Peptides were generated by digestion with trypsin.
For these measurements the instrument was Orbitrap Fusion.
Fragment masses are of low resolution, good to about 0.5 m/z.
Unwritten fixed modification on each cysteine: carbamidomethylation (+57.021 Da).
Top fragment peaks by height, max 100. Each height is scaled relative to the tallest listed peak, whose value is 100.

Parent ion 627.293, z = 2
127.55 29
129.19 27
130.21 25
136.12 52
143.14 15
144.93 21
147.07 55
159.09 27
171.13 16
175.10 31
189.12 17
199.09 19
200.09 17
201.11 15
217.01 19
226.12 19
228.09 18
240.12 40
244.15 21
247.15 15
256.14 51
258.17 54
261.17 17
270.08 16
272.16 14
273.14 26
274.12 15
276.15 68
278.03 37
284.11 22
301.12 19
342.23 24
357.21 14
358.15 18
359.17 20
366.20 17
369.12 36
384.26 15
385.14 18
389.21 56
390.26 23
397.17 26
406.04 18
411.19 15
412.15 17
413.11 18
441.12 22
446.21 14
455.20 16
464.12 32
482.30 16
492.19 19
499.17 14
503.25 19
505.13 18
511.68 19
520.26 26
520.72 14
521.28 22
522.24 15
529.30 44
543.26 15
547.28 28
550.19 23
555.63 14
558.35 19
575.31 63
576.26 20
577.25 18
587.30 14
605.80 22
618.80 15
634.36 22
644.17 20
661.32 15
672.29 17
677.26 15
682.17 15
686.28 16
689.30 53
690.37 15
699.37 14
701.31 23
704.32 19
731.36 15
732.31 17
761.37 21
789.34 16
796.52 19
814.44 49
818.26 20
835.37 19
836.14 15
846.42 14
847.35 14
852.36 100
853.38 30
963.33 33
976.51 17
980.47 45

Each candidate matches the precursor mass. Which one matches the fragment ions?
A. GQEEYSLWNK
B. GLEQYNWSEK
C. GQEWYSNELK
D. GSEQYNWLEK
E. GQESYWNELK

Answer: D
How many b and y ions match? 3 for A, 3 for B, 3 for C, 10 for D and 5 for E.

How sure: 99%
Labelled peaks: 147.07 y1, 276.15 y2, 389.21 y3, 575.31 y4, 689.30 y5, 852.36 y6, 980.47 y7, 274.12 b3, 258.17 y2-H2O, 672.29 y5-NH3, 835.37 y6-NH3, 256.14 b3-H2O, 385.14 b4-NH3, 136.12 immonium Y, 159.09 immonium W, 576.26 y4 iso1, 690.37 y5 iso1, 853.38 y6 iso1